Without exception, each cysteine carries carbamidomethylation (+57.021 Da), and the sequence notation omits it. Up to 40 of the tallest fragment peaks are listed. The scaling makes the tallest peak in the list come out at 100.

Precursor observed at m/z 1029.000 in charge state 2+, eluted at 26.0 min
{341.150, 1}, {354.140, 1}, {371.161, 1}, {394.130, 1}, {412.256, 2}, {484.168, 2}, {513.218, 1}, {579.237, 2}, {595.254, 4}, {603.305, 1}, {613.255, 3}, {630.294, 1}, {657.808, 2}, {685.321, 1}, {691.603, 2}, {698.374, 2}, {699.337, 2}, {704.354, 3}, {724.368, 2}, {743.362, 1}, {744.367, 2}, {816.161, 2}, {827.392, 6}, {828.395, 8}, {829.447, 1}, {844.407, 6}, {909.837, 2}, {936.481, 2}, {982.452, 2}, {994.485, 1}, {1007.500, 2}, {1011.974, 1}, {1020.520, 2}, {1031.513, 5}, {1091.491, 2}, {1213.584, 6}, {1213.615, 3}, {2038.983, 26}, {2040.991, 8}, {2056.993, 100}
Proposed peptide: QQNGTTLTPDQAVEQGVDR (0.60)
Precursor neutral mass: 2055.985 Da
Identified fragments: 1213.58 y11+, 827.39 b8-NH3+, 844.41 b8+, 613.26 b6-NH3+, 657.81 y12++, 371.16 b3+, 630.29 b6+, 354.14 b3-NH3+, 743.36 b7+, 685.32 y6-H2O+

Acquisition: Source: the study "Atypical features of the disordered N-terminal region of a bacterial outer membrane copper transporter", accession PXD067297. Organism of origin: Caulobacter vibrioides NA1000. Recorded for this sample: strain: NA1000; medium: PYE. Peptides were produced with trypsin as the protease. Instrument for these spectra: timsTOF Pro.